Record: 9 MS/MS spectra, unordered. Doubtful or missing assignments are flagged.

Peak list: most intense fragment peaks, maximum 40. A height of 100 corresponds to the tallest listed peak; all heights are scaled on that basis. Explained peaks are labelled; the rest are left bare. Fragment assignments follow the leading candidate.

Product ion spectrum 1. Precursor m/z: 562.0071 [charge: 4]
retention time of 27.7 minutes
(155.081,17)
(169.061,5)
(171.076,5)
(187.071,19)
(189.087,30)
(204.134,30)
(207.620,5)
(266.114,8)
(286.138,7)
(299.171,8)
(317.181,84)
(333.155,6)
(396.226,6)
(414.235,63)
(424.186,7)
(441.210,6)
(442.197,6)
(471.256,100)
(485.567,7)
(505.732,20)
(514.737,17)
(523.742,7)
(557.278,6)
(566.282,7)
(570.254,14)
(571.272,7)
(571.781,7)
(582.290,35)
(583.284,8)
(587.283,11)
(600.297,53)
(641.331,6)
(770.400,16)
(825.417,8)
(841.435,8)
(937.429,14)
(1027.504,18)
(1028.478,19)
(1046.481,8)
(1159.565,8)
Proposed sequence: unidentified

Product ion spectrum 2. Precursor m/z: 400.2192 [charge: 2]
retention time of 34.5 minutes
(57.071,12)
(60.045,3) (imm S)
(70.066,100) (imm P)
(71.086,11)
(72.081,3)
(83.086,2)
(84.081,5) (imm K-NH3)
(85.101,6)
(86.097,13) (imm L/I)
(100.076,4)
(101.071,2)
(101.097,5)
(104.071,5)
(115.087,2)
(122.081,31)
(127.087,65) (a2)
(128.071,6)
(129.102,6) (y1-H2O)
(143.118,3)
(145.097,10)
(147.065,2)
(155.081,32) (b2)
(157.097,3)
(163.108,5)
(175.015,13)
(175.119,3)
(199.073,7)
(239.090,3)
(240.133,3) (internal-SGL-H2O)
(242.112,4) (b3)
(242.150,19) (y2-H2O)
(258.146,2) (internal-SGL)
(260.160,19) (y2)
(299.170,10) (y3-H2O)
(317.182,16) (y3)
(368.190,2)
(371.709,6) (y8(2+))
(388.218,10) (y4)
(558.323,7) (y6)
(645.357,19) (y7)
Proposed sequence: GPSGLAGP(+15.99)K 75%

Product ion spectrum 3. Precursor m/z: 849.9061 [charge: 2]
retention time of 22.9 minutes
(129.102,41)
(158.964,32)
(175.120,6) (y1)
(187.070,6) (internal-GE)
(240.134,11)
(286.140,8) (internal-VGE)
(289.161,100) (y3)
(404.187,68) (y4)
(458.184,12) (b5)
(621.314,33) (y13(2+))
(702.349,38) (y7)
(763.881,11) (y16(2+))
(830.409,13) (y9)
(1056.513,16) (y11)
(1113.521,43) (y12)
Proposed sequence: GDVGEKGPEGAP(+15.99)GKDGGR 70%

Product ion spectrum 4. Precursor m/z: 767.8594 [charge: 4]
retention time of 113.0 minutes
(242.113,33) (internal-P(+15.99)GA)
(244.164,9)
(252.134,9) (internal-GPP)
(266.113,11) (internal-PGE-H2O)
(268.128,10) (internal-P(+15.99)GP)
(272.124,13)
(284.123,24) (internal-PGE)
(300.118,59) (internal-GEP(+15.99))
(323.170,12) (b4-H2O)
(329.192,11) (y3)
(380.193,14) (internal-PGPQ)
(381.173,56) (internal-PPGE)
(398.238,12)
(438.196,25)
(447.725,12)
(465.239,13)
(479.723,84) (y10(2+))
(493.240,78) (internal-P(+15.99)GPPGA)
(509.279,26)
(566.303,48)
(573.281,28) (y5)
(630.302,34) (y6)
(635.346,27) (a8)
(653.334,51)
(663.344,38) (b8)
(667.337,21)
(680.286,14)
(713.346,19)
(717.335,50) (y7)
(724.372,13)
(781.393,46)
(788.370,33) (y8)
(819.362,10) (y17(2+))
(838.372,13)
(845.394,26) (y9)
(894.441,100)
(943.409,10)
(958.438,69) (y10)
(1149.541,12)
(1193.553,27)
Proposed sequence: GLP(+15.99)GPPGAPGPQGFQGPPGEP(+15.99)GEP(+15.99)GASGP(+15.99)MGPR 15%; alternatively GLP(+15.99)GPPGAPGPQGFQGPP(+15.99)GEPGEP(+15.99)GASGP(+15.99)MGPR 15%; alternatively GLP(+15.99)GPPGAP(+15.99)GPQGFQGPPGEPGEP(+15.99)GASGP(+15.99)MGPR 5%
The fragments leave the site open.

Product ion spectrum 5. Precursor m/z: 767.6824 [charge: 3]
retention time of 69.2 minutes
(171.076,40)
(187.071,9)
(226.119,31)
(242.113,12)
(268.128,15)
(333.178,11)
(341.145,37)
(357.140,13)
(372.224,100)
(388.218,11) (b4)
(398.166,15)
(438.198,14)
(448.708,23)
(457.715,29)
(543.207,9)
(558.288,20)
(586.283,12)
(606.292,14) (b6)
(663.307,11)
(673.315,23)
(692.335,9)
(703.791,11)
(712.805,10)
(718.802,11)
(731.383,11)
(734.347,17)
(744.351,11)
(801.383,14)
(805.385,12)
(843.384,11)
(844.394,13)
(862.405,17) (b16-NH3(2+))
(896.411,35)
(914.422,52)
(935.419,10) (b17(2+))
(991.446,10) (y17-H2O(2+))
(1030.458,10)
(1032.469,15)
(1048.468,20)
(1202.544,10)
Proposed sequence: TKASMSEFLESEDGEVEQQR at M+1 60%; alternatively PGSDKKEPGGGGGGGGGGGGGGGGVSSEK at M+1 10%
Different peptides fit this precursor.

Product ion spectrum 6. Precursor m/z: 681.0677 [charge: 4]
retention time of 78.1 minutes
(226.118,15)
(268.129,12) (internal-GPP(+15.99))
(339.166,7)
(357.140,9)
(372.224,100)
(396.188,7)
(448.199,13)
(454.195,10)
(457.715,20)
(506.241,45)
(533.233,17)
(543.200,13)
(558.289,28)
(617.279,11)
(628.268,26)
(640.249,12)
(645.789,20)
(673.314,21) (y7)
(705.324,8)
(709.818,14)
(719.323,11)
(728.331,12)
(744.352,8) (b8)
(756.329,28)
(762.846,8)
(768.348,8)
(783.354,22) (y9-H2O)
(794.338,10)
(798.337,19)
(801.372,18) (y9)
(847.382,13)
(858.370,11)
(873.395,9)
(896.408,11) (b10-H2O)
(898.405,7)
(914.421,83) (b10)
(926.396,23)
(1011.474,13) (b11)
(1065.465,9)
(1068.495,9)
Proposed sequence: GFSGLQGPP(+15.99)GPP(+15.99)GSPGEQGPSGASGP(+15.99)AGP(+15.99)R 15%; alternatively GFSGLQGPP(+15.99)GPPGSP(+15.99)GEQGPSGASGP(+15.99)AGP(+15.99)R 15%
The fragments leave the site open.

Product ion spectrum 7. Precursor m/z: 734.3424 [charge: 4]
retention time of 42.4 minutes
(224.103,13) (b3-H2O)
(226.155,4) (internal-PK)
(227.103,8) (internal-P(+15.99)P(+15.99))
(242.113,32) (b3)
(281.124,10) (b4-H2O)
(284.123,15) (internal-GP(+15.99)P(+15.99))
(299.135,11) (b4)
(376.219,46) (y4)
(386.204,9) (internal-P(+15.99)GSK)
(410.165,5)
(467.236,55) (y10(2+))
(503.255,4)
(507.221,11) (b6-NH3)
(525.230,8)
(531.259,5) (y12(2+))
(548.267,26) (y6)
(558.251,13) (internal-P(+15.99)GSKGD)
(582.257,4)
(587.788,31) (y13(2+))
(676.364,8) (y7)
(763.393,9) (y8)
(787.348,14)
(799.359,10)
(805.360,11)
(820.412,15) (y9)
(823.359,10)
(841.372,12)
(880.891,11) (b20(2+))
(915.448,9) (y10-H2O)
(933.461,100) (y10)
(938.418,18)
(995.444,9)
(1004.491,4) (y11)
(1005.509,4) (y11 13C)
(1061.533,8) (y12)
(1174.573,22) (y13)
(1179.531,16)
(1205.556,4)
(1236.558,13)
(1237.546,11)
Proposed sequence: GPSGPQGP(+15.99)GGP(+15.99)P(+15.99)GPKGNSGEP(+15.99)GAP(+15.99)GSKGDTGAK 15%; alternatively GPSGPQGP(+15.99)GGPP(+15.99)GP(+15.99)KGNSGEP(+15.99)GAP(+15.99)GSKGDTGAK 15%; alternatively GPSGP(+15.99)QGP(+15.99)GGPP(+15.99)GPKGNSGEP(+15.99)GAP(+15.99)GSKGDTGAK 10%
The fragments leave the site open.

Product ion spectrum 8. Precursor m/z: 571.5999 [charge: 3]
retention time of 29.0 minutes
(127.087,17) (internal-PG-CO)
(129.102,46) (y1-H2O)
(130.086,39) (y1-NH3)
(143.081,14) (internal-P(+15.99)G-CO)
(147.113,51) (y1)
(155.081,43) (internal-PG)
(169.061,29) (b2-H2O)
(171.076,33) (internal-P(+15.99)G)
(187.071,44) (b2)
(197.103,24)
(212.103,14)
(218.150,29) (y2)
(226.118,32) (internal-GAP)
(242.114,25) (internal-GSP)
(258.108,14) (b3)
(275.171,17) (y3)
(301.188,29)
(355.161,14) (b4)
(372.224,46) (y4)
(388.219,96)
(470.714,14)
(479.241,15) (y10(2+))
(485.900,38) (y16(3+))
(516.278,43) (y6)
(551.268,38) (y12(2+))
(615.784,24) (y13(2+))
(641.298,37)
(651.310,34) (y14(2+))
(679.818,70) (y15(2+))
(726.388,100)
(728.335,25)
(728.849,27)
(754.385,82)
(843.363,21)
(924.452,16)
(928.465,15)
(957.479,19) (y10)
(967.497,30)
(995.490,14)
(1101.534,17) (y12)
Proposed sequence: EGAPGAEGSP(+15.99)GRDGSPGAK 55%; alternatively EGAPGAEGSPGRDGSP(+15.99)GAK 15%
The fragments leave the site open.

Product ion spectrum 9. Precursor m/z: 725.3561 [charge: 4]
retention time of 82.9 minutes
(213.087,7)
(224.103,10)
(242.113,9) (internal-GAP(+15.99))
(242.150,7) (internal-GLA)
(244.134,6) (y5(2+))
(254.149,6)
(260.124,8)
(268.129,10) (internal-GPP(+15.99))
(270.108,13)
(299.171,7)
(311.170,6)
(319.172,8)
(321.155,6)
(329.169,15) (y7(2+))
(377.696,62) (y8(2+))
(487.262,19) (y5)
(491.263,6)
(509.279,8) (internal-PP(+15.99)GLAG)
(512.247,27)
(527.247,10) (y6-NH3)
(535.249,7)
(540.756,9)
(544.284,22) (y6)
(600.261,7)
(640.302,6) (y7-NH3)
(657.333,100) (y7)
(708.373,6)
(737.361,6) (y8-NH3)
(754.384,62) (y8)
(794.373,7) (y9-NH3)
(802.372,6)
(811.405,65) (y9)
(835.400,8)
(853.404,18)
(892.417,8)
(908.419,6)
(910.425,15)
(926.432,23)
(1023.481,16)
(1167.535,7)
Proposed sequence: GDAGAP(+15.99)GERGPP(+15.99)GLAGAP(+15.99)GLRGGAGPP(+15.99)GPEGGK 30%; alternatively GDAGAP(+15.99)GERGP(+15.99)P(+15.99)GLAGAPGLRGGAGPP(+15.99)GPEGGK 5%
The fragments leave the site open.

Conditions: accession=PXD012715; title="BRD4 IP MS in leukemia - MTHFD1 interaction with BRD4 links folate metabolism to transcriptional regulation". The sample is from Homo sapiens. Recorded for this sample: material: nuclear extract of leukemia cells; treatment: IgG control pull-down; extract: BRD4 immunopurification, on-bead digest. Proteolytic enzyme: trypsin. Spectra from Q Exactive, fragmentation method HCD.